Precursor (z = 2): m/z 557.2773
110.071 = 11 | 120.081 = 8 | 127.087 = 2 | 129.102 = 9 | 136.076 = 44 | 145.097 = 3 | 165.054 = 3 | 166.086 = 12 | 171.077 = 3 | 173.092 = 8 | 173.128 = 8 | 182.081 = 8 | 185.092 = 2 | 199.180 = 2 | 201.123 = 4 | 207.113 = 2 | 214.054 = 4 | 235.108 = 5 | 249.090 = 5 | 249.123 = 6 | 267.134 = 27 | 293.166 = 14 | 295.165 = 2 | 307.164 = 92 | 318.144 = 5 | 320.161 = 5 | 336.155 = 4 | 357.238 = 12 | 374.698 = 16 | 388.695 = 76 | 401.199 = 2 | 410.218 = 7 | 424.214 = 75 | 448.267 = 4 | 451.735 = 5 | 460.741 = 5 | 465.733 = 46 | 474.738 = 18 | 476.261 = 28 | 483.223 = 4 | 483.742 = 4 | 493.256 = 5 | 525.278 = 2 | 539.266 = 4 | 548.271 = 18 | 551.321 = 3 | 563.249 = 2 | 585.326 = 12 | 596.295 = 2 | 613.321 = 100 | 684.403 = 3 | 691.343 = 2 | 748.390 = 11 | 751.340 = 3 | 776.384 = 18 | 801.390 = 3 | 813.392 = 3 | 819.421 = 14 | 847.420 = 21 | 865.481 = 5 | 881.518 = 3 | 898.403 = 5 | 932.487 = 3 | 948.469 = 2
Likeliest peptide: RTFAHYATF (prob. 0.99)
PTMs: none
Theoretical neutral mass: 1112.5403 Da
Share of listed intensity explained: 81%
Backbone bonds with an ion: 5 of 8
From protein: Ficolin-3 (FCN3, O75636)
Species: Homo sapiens
Neutral mass: 1112.540 Da
Order not fixed by the main ion series: R1-A4
Marked peaks: 613.321: b5, 307.164: b5²⁺, 388.695: b6²⁺, 424.214: b7²⁺, 465.733: b8-H2O²⁺, 136.076: imm(Y), 476.261: b4, 267.134: y2, 847.420: b7, 474.738: b8²⁺, 776.384: b6, 548.271: prec-H2O²⁺, 819.421: a7, 585.326: a5, 166.086: y1, 110.071: imm(H), 748.390: a6, 120.081: imm(F), 173.092: AT internal, 249.123: y2-H2O, 320.161: y3-H2O, 235.108: YA internal, 318.144: YAT-H2O internal, 483.223: y4-H2O, 336.155: YAT internal, 448.267: a4, 145.097: AT-CO internal, 948.469: b8, 596.295: b5-NH3, 207.113: YA-CO internal

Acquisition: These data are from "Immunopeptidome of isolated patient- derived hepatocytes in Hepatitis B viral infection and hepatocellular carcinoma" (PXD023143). Derived from Homo sapiens. Conditions of this sample: extract: HLA-I bound peptides (immunoprecipitation). Enzyme field: none; sample not digested. Mass spectrometer: Orbitrap Fusion Lumos. Fragmentation method: HCD.